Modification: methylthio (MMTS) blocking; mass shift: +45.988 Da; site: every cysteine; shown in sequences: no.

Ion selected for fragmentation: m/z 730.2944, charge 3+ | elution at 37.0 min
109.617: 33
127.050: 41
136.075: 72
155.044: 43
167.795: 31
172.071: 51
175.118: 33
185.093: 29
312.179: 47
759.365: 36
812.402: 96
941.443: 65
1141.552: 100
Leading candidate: GNCGDSSSMYSLEGNTVEHR, probability 90%
Mods: only the fixed ones
Elemental formula: C85H133N27O35S3
Explained intensity: 75%
Bonds covered: 6 of 19
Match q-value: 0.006
From protein: Mucin-5AC (MUC5AC, P98088)
Protein positions: 5559-5578
Species: Homo sapiens
Neutral mass: 2187.861 Da
Labelled peaks: {"175.118": "y1", "312.179": "y2", "812.402": "y7", "941.443": "y8", "1141.552": "y10", "172.071": "b2", "155.044": "b2-NH3", "136.075": "imm(Y)"}

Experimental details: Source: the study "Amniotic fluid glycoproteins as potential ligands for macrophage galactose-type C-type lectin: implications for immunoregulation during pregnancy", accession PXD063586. The sample comes from Homo sapiens. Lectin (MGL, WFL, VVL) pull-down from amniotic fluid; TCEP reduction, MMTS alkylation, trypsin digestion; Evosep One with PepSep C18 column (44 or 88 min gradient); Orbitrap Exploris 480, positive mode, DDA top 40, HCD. The digest was prepared with trypsin. The spectra were recorded on Orbitrap Exploris 480.